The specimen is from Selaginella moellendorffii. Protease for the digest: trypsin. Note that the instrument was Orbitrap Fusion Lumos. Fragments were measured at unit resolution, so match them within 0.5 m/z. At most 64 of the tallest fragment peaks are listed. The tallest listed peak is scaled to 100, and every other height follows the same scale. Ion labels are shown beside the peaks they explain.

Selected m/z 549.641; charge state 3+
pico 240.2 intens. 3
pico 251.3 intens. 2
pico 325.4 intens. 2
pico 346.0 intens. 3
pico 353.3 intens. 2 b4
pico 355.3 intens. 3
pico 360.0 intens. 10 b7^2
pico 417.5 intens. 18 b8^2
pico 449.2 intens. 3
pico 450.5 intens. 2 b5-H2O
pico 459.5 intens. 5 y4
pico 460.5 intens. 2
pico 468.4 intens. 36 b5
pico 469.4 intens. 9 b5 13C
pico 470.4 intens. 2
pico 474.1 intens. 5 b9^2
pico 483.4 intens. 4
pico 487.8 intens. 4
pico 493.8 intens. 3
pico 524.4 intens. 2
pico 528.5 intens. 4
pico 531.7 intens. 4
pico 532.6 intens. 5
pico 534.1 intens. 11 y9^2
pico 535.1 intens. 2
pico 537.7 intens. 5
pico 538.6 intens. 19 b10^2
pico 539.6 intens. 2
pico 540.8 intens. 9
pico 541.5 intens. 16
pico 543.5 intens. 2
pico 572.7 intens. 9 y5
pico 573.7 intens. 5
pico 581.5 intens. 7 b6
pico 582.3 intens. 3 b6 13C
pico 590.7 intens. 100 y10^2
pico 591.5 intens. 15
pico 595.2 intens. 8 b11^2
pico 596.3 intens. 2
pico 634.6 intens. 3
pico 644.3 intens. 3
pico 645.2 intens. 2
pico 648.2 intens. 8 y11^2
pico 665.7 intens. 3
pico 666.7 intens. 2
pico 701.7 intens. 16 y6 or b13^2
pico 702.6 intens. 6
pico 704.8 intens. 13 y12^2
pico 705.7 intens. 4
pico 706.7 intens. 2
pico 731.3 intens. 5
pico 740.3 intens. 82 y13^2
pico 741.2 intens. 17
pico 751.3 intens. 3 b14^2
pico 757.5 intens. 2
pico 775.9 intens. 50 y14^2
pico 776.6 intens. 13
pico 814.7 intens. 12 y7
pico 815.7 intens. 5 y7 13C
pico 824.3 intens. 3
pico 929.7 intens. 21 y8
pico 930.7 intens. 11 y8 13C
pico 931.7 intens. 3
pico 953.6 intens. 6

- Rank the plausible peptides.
  PAALDLHDLELVNVK
Confidence: firm

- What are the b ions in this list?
  b4, b5, b6, b7, b8, b9, b10, b11 and b14.

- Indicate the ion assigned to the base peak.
  It is y10^2 at m/z 590.7: the last 10 residues (LHDLELVNVK), charge 2+.

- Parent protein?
  Elongation factor Ts, mitochondrial (EFTS, D8QRL9), residues 205 to 219.